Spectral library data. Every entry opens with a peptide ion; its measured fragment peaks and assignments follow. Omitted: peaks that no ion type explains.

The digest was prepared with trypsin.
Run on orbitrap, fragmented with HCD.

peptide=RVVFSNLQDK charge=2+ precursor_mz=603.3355
101.071 -> 250 "imm. Q"
101.108 -> 33 "imm. K"
112.087 -> 35 "imm. R-17"
120.081 -> 93 "imm. F"
129.103 -> 498 "y1-18"
130.087 -> 303 "y1-17"
147.113 -> 487 "y1"
202.083 -> 45 "int(SN)"
242.151 -> 37 "int(LQ)"
244.094 -> 69 "int(QD)"
244.129 -> 77 "y2-18"
245.114 -> 52 "y2-17"
256.178 -> 43 "b2"
262.141 -> 494 "y2"
327.251 -> 68 "a3"
343.194 -> 32 "b6-18(2+)"
355.247 -> 172 "b3"
372.189 -> 151 "y3-18"
373.173 -> 284 "y3-17"
390.200 -> 91 "y3"
474.321 -> 61 "a4"
502.315 -> 192 "b4"
561.352 -> 53 "a5"
571.337 -> 110 "b5-18"
589.347 -> 215 "b5"
594.826 -> 133 "prec-17(2+)"
675.396 -> 161 "a6"
686.365 -> 80 "b6-17"
703.391 -> 999 "b6"
788.480 -> 675 "a7"
799.448 -> 35 "b7-17"
816.476 -> 360 "b7"
916.540 -> 182 "a8"
944.534 -> 186 "b8"
1042.540 -> 54 "b9-17"
1059.563 -> 217 "b9"
Conf.: high